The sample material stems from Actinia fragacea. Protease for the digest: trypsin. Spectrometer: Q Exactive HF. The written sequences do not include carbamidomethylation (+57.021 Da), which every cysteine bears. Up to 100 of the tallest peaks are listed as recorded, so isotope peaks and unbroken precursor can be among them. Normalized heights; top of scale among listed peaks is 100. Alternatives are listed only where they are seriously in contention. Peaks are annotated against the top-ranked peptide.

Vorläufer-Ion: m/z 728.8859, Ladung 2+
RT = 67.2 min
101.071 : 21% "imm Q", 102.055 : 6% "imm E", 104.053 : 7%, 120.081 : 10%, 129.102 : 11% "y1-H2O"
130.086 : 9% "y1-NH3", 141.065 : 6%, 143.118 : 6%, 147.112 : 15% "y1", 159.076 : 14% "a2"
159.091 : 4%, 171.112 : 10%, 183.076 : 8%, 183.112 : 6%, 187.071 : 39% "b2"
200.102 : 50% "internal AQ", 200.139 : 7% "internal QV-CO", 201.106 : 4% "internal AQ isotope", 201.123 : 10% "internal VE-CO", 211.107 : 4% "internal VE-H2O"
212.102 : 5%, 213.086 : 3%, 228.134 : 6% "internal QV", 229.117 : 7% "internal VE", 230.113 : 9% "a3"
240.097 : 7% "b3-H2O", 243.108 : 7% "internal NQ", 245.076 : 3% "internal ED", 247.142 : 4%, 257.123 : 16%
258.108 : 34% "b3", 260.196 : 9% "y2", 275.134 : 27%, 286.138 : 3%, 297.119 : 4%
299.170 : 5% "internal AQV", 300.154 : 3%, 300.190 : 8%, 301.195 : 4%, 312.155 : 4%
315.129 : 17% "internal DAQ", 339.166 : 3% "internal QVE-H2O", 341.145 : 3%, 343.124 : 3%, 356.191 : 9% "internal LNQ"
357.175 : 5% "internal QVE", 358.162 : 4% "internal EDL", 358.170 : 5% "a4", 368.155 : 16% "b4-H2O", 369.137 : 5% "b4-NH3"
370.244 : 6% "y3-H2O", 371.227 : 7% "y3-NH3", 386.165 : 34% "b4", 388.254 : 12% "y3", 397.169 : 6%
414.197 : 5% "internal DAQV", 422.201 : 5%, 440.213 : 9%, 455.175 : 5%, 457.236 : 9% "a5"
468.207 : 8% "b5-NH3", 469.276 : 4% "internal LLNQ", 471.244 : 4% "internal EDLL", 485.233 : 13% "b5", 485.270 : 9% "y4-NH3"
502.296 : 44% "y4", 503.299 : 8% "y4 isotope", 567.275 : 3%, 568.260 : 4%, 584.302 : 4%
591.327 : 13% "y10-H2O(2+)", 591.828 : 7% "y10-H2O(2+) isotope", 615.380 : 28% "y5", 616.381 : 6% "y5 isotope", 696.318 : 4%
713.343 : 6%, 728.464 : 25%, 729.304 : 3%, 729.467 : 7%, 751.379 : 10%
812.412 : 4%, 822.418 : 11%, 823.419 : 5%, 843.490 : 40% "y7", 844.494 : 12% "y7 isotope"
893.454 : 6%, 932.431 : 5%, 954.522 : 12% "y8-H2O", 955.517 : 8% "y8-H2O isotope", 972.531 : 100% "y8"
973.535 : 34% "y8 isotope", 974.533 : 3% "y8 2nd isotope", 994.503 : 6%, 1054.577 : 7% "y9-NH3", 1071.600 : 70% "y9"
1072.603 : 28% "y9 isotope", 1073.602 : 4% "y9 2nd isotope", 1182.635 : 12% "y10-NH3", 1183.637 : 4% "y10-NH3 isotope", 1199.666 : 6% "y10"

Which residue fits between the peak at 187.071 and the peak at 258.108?
Observed 71.037, residue mass 71.037, matched to alanine (A).

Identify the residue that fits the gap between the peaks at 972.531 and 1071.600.
The gap amounts to 99.069; the matching residue is valine (V) at residue mass 99.068.

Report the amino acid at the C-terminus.
That is lysine (K).

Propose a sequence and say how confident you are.
ADAQVEDLLNQLK
P(correct): 0.99

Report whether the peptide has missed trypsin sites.
None present.

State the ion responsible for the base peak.
The ion at m/z 972.531 is y8, corresponding to the last 8 residues (EDLLNQLK), charge 1+.

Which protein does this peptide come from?
Major antigen-like (LOC116302485, A0A6P8ILG1, Actinia tenebrosa), residues 2695 to 2707.